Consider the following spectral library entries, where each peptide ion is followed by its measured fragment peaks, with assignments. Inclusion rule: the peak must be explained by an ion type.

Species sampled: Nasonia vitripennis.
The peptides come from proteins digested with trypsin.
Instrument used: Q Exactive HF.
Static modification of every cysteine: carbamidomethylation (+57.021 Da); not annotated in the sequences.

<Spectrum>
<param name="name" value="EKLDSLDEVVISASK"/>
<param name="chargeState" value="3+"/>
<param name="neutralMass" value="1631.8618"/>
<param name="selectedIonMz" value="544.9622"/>
<mzs>129.102 130.086 147.112 173.129 183.112 185.165 201.123 213.159 216.134 229.119 234.144 240.134 245.076 258.144 305.181 392.213 468.243 505.296 555.276 604.364 668.363 703.436 801.394 814.462 832.474 912.427 930.437 1029.503</mzs>
<intensities>792 243 404 75 177 262 321 127 76 80 294 147 239 59 170 748 152 897 140 1000 76 281 204 59 56 138 386 216</intensities>
<assignment>"y1-H2O" "y1-NH3" "y1" "SL-CO internal" "SL-H2O internal" "VI-CO internal" "SL internal" "VI internal" "y2-H2O" "LD internal" "y2" "b2-H2O" "DE internal" "b2" "y3" "y4" "b4-H2O" "y5" "b5-H2O" "y6" "b6-H2O" "y7" "b7" "y8-H2O" "y8" "b8-H2O" "b8" "b9"</assignment>
</Spectrum>
Confidence: firm, 99%